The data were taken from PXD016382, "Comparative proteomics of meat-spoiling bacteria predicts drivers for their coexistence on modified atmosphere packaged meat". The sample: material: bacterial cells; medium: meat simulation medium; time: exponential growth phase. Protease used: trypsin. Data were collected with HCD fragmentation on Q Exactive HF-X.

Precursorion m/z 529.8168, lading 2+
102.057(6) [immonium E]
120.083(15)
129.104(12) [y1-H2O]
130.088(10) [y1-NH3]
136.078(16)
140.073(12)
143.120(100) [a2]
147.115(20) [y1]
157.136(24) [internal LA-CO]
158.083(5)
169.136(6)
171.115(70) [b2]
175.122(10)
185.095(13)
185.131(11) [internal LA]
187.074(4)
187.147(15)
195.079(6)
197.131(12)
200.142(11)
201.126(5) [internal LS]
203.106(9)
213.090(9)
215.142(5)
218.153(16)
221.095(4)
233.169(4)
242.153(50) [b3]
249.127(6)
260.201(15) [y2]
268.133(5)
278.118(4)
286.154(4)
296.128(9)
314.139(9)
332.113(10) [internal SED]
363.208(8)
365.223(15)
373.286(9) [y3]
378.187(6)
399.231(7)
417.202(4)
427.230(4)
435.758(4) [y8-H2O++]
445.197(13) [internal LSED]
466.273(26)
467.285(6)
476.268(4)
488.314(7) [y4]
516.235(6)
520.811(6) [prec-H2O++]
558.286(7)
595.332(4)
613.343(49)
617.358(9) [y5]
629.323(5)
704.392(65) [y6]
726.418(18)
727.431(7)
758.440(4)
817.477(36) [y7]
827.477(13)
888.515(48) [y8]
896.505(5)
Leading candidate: GLALSEDILK - very high
Elemental formula: C47H83N11O16 | Error: +16.2 ppm | Share of listed intensity explained: 57% | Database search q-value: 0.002 | Organism: Carnobacterium divergens
Probable second peptide in the scan: ETTLFTFAK, charge 2, m/z 529.29; its peaks: y2 218.153, y3 365.223, y4 466.273, y5 613.343, y7 827.477